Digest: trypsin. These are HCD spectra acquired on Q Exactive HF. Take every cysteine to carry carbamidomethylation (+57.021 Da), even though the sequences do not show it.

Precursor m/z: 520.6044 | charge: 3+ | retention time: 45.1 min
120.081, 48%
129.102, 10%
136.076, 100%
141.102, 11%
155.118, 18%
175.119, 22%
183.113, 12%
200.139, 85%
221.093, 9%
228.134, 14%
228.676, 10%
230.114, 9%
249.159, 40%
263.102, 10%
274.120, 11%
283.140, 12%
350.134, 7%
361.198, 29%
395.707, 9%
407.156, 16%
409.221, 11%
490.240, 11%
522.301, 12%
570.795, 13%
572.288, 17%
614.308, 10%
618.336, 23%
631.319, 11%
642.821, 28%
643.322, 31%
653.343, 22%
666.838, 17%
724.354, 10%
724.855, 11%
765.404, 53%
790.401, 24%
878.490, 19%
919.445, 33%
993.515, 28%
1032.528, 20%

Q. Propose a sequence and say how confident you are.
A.
- NIATQIEHMIAYR: very high

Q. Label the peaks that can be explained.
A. 136.076 = immonium Y; 200.139 = a(2); 919.445 = y(7); 790.401 = y(6); 653.343 = y(5); 175.119 = y(1); 1032.528 = y(8); 666.838 = y(11)^2; 572.288 = y(9)-NH3^2; 228.134 = b(2); 522.301 = y(4); 631.319 = y(10)^2; 409.221 = y(3); 230.114 = int TQ; 395.707 = y(6)^2
Another precursor seems to contribute: LYGSFDIFKEWR, charge 3, m/z 520.93; its peaks: 361.198 = y(2); 490.240 = y(3); 618.336 = y(4); 765.404 = y(5); 878.490 = y(6); 993.515 = y(7)